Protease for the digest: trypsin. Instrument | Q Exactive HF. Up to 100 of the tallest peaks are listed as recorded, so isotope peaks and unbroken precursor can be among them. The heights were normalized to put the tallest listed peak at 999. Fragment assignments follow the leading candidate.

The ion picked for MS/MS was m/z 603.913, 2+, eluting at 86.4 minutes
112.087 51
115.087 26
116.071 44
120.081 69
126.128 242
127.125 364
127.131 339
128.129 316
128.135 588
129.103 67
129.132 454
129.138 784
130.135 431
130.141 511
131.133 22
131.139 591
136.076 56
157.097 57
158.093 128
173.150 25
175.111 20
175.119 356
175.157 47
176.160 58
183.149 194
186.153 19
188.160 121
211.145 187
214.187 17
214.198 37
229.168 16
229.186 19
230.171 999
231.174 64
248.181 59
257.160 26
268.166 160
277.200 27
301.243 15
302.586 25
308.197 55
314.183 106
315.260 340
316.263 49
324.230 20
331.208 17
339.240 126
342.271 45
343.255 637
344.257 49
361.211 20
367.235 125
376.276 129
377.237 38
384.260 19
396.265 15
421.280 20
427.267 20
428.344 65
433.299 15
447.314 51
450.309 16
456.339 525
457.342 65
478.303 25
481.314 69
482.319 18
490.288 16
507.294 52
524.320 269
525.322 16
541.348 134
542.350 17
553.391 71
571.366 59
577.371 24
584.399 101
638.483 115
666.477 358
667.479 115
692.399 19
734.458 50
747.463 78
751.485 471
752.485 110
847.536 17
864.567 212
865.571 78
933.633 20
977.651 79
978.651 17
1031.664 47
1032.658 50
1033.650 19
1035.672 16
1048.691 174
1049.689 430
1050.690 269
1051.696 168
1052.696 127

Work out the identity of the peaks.
175.119 y1; 331.208 y3; 541.348 y5; 751.485 y7; 864.567 y8; 343.255 b1; 456.339 b2; 553.391 b3; 666.477 b4; 933.633 b7; 158.093 y1-NH3; 257.160 y2-NH3; 314.183 y3-NH3; 427.267 y4-NH3; 524.320 y5-NH3; 734.458 y7-NH3; 847.536 y8-NH3; 315.260 a1; 428.344 a2; 638.483 a4; 129.103 int GV-CO; 157.097 int GV; 183.149 int LP-CO; 211.145 int LP; 268.166 int PLG; 308.197 int PLP; 324.230 int LPL; 367.235 int PLGV; 421.280 int LPLP; 478.303 int PLPLG; 577.371 int PLPLGV; 112.087 immonium R-NH3; 230.171 tag ion; 126.128 tag reporter; 127.125 tag reporter; 127.131 tag reporter; 128.129 tag reporter; 128.135 tag reporter; 129.132 tag reporter; 129.138 tag reporter; 130.135 tag reporter; 130.141 tag reporter; 131.133 tag reporter; 131.139 tag reporter; 231.174 tag ion M+1; 316.263 a1 M+1; 344.257 b1 M+1; 457.342 b2 M+1; 525.322 y5-NH3 M+1; 542.350 y5 M+1; 667.479 b4 M+1; 752.485 y7 M+1; 865.571 y8 M+1

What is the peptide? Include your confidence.
  (+229.16)-LLPLPLGVR 0.99

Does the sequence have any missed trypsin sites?
Missed sites: 0.